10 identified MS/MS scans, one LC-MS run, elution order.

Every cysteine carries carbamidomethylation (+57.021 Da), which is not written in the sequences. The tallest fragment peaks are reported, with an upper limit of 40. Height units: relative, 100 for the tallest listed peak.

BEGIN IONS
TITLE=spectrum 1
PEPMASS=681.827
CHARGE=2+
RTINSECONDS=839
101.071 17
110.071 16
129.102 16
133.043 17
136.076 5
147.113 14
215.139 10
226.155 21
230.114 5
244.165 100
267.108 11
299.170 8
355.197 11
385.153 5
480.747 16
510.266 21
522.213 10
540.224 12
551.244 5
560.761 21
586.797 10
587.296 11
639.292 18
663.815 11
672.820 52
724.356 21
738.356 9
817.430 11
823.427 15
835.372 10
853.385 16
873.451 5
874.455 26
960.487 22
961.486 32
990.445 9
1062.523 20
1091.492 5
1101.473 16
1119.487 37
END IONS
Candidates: {"ELCHVVDHEPK": "99%"}
Modifications: only the fixed ones; Matched intensity: 77%; Order not shown by the fragments: E1-L2
Annotation:
mz,ion
147.113,y1+ +K
244.165,y2+ +P
510.266,y4+ +HE
724.356,y6+ +VD
823.427,y7+ +V
960.487,y8+ +H
480.747,y8++
560.761,y9++ +C
540.224,b4+
639.292,b5+ +V
738.356,b6+ +V
853.385,b7+ +D
990.445,b8+ +H
1119.487,b9+ +E
129.102,y1-H2O+
226.155,y2-H2O+
355.197,y3-H2O+
385.153,b3-H2O+
522.213,b4-H2O+
835.372,b7-H2O+
1101.473,b9-H2O+
551.244,b9-H2O++
215.139,a2+
1091.492,a9+
672.820,p-H2O++
267.108,int(HE)
110.071,imm H
133.043,imm C(cam)

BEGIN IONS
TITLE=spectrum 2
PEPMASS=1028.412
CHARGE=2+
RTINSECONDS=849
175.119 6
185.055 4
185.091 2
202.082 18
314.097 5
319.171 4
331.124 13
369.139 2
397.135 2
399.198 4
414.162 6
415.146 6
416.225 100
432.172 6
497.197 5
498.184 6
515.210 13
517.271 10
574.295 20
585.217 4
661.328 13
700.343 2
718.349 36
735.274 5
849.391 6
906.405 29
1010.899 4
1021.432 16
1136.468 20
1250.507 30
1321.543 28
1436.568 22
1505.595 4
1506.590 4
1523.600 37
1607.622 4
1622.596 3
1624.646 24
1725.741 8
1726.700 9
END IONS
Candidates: {"SNETTSDANDDGMGSGTPGSR": "99%"}
Modifications: none; Matched intensity: 92%; Order not shown by the fragments: S1-N2, G19-S20
Annotation:
mz,ion
175.119,y1+ +R
319.171,y3+ +GS
416.225,y4+ +P
517.271,y5+ +T
574.295,y6+ +G
661.328,y7+ +S
718.349,y8+ +G
849.391,y9+ +M
906.405,y10+ +G
1021.432,y11+ +D
1136.468,y12+ +D
1250.507,y13+ +N
1321.543,y14+ +A
1436.568,y15+ +D
1523.600,y16+ +S
1624.646,y17+ +T
202.082,b2+ +SN
331.124,b3+ +E
432.172,b4+ +T
735.274,b7+ +TSD
399.198,y4-NH3+
700.343,y8-H2O+
1505.595,y16-H2O+
1506.590,y16-NH3+
1607.622,y17-NH3+
185.055,b2-NH3+
314.097,b3-NH3+
414.162,b4-H2O+
415.146,b4-NH3+
515.210,b5-H2O+
1622.596,b17-H2O+

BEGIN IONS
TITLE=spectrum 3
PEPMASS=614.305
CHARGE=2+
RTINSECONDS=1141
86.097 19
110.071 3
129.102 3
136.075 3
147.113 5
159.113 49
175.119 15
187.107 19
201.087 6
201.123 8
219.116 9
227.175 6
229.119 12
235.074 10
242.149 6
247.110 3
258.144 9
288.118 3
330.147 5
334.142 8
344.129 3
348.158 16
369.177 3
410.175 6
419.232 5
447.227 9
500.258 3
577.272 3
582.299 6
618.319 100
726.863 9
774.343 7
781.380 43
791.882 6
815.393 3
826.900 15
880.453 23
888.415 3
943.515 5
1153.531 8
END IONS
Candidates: {"LSM[Oxidation]VYPTSTGR": "99%"}
Modifications: oxidation on M3; Matched intensity: 59%; Order not shown by the fragments: L1-S2, P6-G10
Annotation:
mz,ion
175.119,y1+ +R
618.319,y6+
781.380,y7+ +Y
880.453,y8+ +V
201.123,b2+ +LS
348.158,b3+ +M[Oxidation]
447.227,b4+ +V
330.147,b3-H2O+
419.232,a4+
219.116,int(M[Oxidation]V-CO)
235.074,int(SM[Oxidation])
247.110,int(M[Oxidation]V)
334.142,int(SM[Oxidation]V)
410.175,int(M[Oxidation]VY)
86.097,imm L/I
136.075,imm Y

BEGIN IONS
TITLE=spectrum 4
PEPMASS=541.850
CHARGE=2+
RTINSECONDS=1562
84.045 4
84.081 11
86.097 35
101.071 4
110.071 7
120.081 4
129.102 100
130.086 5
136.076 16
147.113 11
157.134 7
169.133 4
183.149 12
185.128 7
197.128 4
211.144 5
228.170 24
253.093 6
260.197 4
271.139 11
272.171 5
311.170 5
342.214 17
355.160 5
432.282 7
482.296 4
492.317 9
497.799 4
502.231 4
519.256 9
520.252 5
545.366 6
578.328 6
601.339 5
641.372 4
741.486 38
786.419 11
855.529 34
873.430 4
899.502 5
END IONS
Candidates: {"VKNPVLTALK": "99%"}
Modifications: none; Matched intensity: 72%; Order not shown by the fragments: P4-V5, T7-A8
Annotation:
mz,ion
147.113,y1+ +K
260.197,y2+ +L
432.282,y4+ +TA
545.366,y5+ +L
741.486,y7+ +PV
855.529,y8+ +N
492.317,y9++ +K
228.170,b2+ +VK
342.214,b3+ +N
129.102,y1-H2O+
130.086,y1-NH3+
211.144,b2-NH3+
157.134,int(AL-CO)
169.133,int(PV-CO)
185.128,int(AL)
197.128,int(PV)
311.170,int(NPV)
482.296,int(PVLTA)
84.081,imm K-NH3
86.097,imm L/I

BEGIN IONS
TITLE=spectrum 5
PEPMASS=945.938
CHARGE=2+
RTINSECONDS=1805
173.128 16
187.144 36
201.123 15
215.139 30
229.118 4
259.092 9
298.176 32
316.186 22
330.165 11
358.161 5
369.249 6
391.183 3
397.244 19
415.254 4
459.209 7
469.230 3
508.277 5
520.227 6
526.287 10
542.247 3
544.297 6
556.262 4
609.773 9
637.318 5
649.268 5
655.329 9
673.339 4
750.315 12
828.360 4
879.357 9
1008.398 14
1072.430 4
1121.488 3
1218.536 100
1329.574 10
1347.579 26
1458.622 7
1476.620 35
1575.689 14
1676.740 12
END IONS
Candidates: {"TLTVEEPIEETEEEDK": "99%"}
Modifications: none; Matched intensity: 94%; Order not shown by the fragments: T1-L2, E14-K16
Annotation:
mz,ion
391.183,y3+ +EDK
520.227,y4+ +E
649.268,y5+ +E
750.315,y6+ +T
879.357,y7+ +E
1008.398,y8+ +E
1121.488,y9+ +I
1218.536,y10+ +P
609.773,y10++
1347.579,y11+ +E
1476.620,y12+ +E
1575.689,y13+ +V
1676.740,y14+ +T
215.139,b2+ +TL
316.186,b3+ +T
415.254,b4+ +V
544.297,b5+ +E
673.339,b6+ +E
1329.574,y11-H2O+
1458.622,y12-H2O+
298.176,b3-H2O+
397.244,b4-H2O+
526.287,b5-H2O+
655.329,b6-H2O+
187.144,a2+
173.128,int(TV-CO)
201.123,int(TV)
229.118,int(VE)
259.092,int(EE)
330.165,int(TVE)
358.161,int(VEE)
459.209,int(TVEE)
469.230,int(EEPI)

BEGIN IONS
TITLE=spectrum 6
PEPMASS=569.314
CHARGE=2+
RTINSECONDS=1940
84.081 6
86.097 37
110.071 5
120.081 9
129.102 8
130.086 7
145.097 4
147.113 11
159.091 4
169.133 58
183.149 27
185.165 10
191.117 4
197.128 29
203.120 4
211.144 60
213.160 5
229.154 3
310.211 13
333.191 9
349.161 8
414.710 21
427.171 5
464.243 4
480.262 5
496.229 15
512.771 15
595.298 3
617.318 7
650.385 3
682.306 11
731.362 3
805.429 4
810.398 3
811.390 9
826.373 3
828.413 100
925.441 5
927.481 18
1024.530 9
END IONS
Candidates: {"LPVPNHFWK": "99%"}
Modifications: none; Matched intensity: 91%; Order not shown by the fragments: none
Annotation:
mz,ion
147.113,y1+ +K
333.191,y2+ +W
480.262,y3+ +F
617.318,y4+ +H
731.362,y5+ +N
828.413,y6+ +P
414.710,y6++
927.481,y7+ +V
464.243,y7++
1024.530,y8+ +P
512.771,y8++
211.144,b2+ +LP
310.211,b3+ +V
805.429,b7+
129.102,y1-H2O+
130.086,y1-NH3+
811.390,y6-NH3+
183.149,a2+
169.133,int(PV-CO)
197.128,int(PV)
349.161,int(PNH)
496.229,int(PNHF)
682.306,int(PNHFW)
84.081,imm K-NH3
86.097,imm L/I
110.071,imm H
120.081,imm F
159.091,imm W

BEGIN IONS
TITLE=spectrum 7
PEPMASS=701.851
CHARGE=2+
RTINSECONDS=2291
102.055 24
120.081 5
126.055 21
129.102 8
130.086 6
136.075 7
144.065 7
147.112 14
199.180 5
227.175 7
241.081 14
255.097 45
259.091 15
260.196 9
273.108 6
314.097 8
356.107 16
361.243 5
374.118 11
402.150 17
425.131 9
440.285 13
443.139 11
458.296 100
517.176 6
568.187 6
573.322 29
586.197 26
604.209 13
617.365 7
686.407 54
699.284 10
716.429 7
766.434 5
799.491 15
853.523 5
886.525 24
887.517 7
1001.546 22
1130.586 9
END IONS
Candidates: {"[Acetyl]-TEEDSILDPTIK": "99%"}
Modifications: acetylation on the N-terminus; Matched intensity: 84%; Order not shown by the fragments: none
Annotation:
mz,ion
147.112,y1+ +K
260.196,y2+ +I
361.243,y3+ +T
458.296,y4+ +P
573.322,y5+ +D
686.407,y6+ +L
799.491,y7+ +I
886.525,y8+ +S
1001.546,y9+ +D
1130.586,y10+ +E
144.065,b1+ +[Acetyl]-T
273.108,b2+ +E
402.150,b3+ +E
517.176,b4+ +D
604.209,b5+ +S
129.102,y1-H2O+
130.086,y1-NH3+
440.285,y4-H2O+
255.097,b2-H2O+
586.197,b5-H2O+
699.284,b6-H2O+
199.180,int(IL-CO)
227.175,int(IL)
241.081,int(EE-H2O)
259.091,int(EE)
356.107,int(EED-H2O)
374.118,int(EED)
102.055,imm E

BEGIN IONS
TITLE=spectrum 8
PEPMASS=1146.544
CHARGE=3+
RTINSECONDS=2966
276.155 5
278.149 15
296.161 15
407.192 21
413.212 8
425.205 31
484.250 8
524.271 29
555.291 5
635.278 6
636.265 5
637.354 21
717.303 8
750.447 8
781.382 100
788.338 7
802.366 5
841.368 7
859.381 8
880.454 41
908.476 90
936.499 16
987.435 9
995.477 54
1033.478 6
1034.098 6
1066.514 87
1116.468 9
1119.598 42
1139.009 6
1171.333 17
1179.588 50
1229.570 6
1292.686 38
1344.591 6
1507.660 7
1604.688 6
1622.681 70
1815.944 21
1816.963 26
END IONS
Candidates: {"GEGASSLDAAQELDYDPPTEVLLADVPEAAHEK": "99%"}
Modifications: none; Matched intensity: 86%; Order not shown by the fragments: G1-D8, P17-V21, P27-E28, E32-K33
Annotation:
mz,ion
276.155,y2+ +EK
413.212,y3+ +H
484.250,y4+ +A
555.291,y5+ +A
278.149,y5++
781.382,y7+ +PE
880.454,y8+ +V
995.477,y9+ +D
1066.514,y10+ +A
1179.588,y11+ +L
1292.686,y12+ +L
1815.944,y17+
908.476,y17++
717.303,b8+
788.338,b9+ +A
859.381,b10+ +A
987.435,b11+ +Q
1116.468,b12+ +E
1229.570,b13+ +L
1344.591,b14+ +D
1507.660,b15+ +Y
1622.681,b16+ +D
841.368,b10-H2O+
1604.688,b16-H2O+
296.161,int(PPT)
425.205,int(PPTE)
524.271,int(PPTEV)
635.278,int(PEAAHE)
637.354,int(PPTEVL)
1816.963,y17+ iso1

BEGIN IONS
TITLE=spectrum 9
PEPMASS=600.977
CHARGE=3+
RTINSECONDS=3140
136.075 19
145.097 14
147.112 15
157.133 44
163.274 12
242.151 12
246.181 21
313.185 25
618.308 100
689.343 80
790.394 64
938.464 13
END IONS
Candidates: {"ALQLQYFFTAGADEVK": "90%"}
Modifications: none; Matched intensity: 91%; Order not shown by the fragments: A1-Q3, L4-F8, G11-E14
Annotation:
mz,ion
147.112,y1+ +K
246.181,y2+ +V
618.308,y6+
689.343,y7+ +A
790.394,y8+ +T
313.185,b3+ +ALQ
157.133,a2+
242.151,int(LQ)
136.075,imm Y

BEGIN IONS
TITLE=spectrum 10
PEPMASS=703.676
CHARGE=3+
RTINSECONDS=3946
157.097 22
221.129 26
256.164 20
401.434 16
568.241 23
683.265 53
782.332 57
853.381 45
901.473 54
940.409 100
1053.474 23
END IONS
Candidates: {"GVVVATDVDEALSAVDMMMR": "90%"}
Modifications: none; Matched intensity: 78%; Order not shown by the fragments: G1-V2, V4-A11, M17-R20
Annotation:
mz,ion
568.241,y4+
683.265,y5+ +D
782.332,y6+ +V
853.381,y7+ +A
940.409,y8+ +S
1053.474,y9+ +L
157.097,b2+ +GV
256.164,b3+ +V

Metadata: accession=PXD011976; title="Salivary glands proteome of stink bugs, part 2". The sample under study is from Nezara viridula. Salivary gland proteomes of two phytophagous stink bugs, the invasive brown marmorated stink bug and the native southern green stink bug, were characterised by LC-MS/MS to compare salivary protein functions relevant to plant-insect interactions. This part of the dataset holds the southern green stink bug sample. Sample conditions: material: salivary glands; sex and stage: mature female; extract: soluble protein extract, trypsin digest. Digestion protease: trypsin. Recorded on Q Exactive Plus.